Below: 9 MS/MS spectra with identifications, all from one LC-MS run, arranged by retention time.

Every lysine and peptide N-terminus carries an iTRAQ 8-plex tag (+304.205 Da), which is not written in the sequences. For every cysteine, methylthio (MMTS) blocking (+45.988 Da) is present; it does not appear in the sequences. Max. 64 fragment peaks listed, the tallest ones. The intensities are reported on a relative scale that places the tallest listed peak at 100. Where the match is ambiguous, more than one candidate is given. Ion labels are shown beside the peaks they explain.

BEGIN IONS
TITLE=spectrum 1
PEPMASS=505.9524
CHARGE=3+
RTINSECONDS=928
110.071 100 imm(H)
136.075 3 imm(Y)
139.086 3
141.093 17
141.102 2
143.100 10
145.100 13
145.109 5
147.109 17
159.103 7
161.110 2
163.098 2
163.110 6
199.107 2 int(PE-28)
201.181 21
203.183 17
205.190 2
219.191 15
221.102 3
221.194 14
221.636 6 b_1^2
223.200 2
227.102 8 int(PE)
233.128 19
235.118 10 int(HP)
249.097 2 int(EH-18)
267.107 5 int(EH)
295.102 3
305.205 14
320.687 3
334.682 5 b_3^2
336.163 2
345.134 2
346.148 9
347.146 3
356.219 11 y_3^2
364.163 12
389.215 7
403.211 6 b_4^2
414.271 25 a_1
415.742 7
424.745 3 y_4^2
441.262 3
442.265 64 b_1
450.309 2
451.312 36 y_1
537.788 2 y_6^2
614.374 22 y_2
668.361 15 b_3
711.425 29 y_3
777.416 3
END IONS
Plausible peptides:
#1 HPEHPYK: highly likely, 95%
Chemical formula: C56[13C]14H106N18[15N]2O17
Intensity explained: 59%
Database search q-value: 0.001

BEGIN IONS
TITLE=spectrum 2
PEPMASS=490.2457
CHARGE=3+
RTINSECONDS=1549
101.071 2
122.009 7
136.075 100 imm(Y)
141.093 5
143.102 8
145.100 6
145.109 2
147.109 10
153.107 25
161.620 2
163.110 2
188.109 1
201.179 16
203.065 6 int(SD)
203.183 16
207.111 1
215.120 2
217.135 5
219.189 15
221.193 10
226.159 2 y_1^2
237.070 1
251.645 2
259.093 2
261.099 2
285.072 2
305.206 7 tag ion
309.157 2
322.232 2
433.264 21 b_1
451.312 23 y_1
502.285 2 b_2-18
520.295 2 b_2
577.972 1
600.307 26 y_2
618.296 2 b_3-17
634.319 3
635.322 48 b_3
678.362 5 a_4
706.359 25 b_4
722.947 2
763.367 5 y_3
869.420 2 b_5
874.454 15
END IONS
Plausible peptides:
#1 QSDAYCK: highly likely, 90%
Chemical formula: C48[13C]14H101N15[15N]2O19S2
Intensity explained: 62%
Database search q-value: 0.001

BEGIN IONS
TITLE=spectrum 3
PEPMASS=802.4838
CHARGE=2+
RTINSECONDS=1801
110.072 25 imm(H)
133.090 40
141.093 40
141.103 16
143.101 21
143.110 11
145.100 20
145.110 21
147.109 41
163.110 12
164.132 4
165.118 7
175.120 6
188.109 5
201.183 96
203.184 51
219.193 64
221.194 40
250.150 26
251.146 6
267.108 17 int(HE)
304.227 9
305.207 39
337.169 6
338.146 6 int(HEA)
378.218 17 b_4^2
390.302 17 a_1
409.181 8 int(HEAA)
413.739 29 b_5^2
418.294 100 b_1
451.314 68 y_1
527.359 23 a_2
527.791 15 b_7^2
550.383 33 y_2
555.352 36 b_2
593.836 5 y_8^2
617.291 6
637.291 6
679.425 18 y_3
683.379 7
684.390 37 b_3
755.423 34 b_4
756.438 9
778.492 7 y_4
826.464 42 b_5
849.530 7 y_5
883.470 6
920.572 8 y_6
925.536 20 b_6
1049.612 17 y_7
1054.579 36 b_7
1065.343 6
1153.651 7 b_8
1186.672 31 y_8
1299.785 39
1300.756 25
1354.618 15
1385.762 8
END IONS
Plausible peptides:
#1 LHEAAVEVK: almost certain, 99%
Chemical formula: C58[13C]14H122N18[15N]2O20
Intensity explained: 48%
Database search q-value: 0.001

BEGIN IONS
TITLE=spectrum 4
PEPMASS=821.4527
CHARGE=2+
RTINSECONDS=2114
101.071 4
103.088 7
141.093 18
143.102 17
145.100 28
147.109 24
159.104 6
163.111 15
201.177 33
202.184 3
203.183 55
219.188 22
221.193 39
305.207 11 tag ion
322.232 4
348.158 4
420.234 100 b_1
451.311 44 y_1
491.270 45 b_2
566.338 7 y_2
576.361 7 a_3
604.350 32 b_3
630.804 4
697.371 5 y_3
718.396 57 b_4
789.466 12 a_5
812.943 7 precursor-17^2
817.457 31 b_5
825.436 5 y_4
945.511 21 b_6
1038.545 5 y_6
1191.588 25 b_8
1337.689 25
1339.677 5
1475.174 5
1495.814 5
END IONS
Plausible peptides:
#1 DALNVQMDK: almost certain, 99%
Chemical formula: C56[13C]14H120N18[15N]2O22S
Intensity explained: 56%
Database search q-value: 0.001

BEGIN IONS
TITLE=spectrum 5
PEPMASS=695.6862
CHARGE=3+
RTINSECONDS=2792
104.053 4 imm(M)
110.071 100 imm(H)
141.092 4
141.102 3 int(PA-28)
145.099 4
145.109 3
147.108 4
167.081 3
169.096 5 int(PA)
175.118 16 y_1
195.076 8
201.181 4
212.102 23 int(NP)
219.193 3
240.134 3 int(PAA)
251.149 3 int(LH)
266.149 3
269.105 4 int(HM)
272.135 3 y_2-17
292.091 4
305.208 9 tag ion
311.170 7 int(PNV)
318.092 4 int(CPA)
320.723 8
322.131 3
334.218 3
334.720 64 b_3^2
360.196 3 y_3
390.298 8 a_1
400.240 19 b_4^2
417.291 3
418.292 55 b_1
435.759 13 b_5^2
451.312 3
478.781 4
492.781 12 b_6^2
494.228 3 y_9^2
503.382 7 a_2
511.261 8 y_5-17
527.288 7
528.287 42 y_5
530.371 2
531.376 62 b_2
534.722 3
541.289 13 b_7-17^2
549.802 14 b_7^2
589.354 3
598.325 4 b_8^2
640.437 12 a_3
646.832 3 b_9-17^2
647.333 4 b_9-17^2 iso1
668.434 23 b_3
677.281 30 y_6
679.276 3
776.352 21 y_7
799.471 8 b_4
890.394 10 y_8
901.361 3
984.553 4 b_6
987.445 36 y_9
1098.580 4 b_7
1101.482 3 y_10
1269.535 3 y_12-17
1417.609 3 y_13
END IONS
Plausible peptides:
#1 LLHMANNPNVCPAANR: almost certain, 99%
Chemical formula: C80[13C]7H145N28[15N]O24S3
Intensity explained: 89%
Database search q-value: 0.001

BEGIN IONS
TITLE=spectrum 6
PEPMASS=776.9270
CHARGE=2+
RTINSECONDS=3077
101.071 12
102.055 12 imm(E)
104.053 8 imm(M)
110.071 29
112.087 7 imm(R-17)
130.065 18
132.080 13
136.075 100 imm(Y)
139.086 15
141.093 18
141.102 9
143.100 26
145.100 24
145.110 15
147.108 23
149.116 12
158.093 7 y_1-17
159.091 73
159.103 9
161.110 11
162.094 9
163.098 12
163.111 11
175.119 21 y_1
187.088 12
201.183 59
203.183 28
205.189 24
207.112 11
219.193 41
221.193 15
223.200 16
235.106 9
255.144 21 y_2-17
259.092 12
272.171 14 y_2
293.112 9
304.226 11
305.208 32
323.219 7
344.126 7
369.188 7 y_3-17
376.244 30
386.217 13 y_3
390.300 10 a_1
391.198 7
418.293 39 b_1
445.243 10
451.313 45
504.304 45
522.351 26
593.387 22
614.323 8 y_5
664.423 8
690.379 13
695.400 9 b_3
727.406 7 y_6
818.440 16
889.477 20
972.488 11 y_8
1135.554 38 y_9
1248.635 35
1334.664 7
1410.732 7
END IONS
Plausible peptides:
#1 IYNMIVENPR: almost certain, 99%
Chemical formula: C62[13C]7H113N18[15N]O19S
Intensity explained: 26%
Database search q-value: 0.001

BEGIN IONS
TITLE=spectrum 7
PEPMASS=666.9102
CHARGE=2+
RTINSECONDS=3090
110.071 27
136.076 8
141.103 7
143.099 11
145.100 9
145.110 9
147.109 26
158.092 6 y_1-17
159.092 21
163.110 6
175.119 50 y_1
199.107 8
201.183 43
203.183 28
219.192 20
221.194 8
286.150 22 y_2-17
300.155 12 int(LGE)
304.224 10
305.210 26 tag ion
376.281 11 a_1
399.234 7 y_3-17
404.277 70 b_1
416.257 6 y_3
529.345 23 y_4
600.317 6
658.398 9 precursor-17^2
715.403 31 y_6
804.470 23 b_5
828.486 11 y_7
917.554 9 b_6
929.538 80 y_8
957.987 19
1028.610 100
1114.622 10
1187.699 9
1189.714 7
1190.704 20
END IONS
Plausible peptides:
#1 VTLGEILQR: almost certain, 99%
Chemical formula: C52[13C]7H105N16[15N]O17
Intensity explained: 49%
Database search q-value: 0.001

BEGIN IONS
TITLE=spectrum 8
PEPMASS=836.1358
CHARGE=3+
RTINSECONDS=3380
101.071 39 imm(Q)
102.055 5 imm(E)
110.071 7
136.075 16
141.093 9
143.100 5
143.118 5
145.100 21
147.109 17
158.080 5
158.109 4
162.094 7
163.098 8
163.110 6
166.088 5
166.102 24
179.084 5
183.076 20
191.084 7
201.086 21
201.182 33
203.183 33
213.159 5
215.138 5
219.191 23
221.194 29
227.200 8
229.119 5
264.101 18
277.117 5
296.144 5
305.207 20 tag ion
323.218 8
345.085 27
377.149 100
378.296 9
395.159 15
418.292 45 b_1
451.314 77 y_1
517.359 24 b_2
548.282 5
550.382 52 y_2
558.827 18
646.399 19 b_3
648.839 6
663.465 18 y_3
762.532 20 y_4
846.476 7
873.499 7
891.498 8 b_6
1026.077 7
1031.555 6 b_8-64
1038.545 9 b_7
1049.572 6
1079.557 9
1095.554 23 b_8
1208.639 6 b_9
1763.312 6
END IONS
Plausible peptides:
#1 IVEGSTM[Oxidation]GISSSFQVLVK: almost certain, 99%
Chemical formula: C97[13C]14H188N26[15N]2O34S
Intensity explained: 39%
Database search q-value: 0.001

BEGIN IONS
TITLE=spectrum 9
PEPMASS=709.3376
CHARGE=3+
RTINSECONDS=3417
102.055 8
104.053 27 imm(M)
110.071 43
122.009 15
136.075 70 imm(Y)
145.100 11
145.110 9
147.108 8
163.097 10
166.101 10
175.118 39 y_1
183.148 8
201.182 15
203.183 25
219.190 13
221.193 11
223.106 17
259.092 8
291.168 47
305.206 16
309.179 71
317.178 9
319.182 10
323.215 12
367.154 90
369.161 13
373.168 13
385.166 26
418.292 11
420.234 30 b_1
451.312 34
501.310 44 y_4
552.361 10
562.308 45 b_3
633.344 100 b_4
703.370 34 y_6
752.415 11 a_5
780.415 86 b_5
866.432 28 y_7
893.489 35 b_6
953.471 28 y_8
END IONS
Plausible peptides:
#1 DAAAFLCMSYSDVNLR: almost certain, 99%
Chemical formula: C84[13C]7H144N23[15N]O28S3
Intensity explained: 50%
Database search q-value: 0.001

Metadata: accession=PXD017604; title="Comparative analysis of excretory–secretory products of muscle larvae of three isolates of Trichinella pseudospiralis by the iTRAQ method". Source organism: Trichinella pseudospiralis. Excretory-secretory products of muscle larvae from three geographic isolates of Trichinella pseudospiralis (Russia, USA, Australia) were compared by iTRAQ-based quantitative proteomics. Each isolate was labelled with two iTRAQ channels, and all six were pooled, so every run holds all isolates. Sample conditions: material: excretory-secretory products of muscle larvae; time: muscle larva stage; isolates mixed: USA, Australia, Russia (2 channels each). Protein digestion was performed with trypsin. Acquisition instrument: Q Exactive.